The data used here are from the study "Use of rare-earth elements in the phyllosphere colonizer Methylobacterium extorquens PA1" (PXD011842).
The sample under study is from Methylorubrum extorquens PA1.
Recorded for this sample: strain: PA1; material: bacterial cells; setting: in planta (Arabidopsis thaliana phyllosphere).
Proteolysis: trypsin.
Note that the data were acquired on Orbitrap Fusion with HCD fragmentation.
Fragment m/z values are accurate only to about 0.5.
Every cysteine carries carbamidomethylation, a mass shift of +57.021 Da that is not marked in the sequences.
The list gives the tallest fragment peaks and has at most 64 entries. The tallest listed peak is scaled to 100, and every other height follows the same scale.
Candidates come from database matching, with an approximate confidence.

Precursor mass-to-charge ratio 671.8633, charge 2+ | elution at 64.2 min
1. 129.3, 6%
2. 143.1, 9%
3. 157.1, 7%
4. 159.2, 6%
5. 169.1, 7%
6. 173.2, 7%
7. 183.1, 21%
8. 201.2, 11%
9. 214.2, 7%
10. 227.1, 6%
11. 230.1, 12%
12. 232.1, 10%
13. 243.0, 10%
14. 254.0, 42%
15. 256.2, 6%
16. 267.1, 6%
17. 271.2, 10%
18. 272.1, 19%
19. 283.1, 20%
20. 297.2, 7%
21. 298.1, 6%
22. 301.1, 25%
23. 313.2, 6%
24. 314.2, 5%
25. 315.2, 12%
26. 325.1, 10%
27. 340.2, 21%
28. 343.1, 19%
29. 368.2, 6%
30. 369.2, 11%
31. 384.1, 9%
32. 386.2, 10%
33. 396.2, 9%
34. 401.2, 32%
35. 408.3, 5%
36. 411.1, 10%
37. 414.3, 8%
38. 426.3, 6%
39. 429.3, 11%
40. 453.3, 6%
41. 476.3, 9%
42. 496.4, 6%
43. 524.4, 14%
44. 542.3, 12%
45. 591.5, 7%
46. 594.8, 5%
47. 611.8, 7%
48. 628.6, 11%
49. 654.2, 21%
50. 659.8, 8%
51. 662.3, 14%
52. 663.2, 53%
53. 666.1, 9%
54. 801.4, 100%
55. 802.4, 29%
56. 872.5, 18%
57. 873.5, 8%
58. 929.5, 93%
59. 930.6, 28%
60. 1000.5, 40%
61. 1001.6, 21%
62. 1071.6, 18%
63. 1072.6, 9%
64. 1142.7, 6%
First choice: LSAAAGAPLDMIGR
Est. probability: 0.99
PTMs: none; Molecular formula: C57H99N17O18S; Precursor error: +3.4 ppm; Backbone bonds with an ion: 9 of 13; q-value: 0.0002
What each peak is: 157.1 is y1-H2O; 173.2 is a2; 183.1 is b2-H2O; 201.2 is b2; 214.2 is y2-H2O; 232.1 is y2; 272.1 is b3; 315.2 is a4; 343.1 is b4; 386.2 is a5; 396.2 is b5-H2O; 401.2 is y7++; 414.3 is b5; 453.3 is b6-H2O; 476.3 is y4; 524.4 is b7-H2O; 542.3 is b7; 591.5 is y5; 663.2 is p-H2O++; 801.4 is y7; 802.4 is y7 13C; 872.5 is y8; 873.5 is y8 13C; 929.5 is y9; 930.6 is y9 13C; 1000.5 is y10; 1001.6 is y10 13C; 1071.6 is y11; 1072.6 is y11 13C; 1142.7 is y12